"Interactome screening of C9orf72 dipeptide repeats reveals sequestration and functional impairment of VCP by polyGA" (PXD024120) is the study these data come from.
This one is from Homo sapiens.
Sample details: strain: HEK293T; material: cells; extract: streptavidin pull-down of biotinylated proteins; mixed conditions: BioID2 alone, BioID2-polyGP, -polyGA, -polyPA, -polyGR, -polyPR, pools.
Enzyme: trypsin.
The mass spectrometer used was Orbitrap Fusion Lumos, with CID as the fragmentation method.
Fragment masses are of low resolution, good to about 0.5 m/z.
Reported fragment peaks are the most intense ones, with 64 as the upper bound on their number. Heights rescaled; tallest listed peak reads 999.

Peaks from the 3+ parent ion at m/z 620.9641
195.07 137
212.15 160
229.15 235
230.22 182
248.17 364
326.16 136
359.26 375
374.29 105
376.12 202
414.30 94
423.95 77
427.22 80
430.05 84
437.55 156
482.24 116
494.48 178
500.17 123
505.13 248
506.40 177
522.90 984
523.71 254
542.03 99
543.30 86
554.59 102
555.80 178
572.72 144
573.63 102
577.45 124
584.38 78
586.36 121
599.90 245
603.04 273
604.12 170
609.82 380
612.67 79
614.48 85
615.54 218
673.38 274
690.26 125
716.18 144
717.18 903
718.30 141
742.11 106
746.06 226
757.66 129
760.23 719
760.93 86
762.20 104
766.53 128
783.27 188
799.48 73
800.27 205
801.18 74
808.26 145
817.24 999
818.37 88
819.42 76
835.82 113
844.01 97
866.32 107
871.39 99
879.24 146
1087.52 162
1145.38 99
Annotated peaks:
y1: 376.12
y2: 505.13
y4: 717.18
y4++: 359.26
y8++: 522.90
y11++: 716.18
y12++: 760.23
b2: 229.15
b4: 430.05
b8++: 437.55
b11++: 572.72
y7++ or b10++: 494.48
b7 or y13++: 817.24
y4 isotope: 718.30
Rank 1: NNNSSNWGGGRPDEK[+229.1629]
Estimated probability: 99%
Precursor mass error: -0.5 ppm | Explained intensity: 43% | Protein: Trinucleotide repeat-containing gene 6B protein (TNRC6B, Q9UPQ9) | Position in protein: 703-717 | Taxon: Homo sapiens | Precursor neutral mass: 1859.870 Da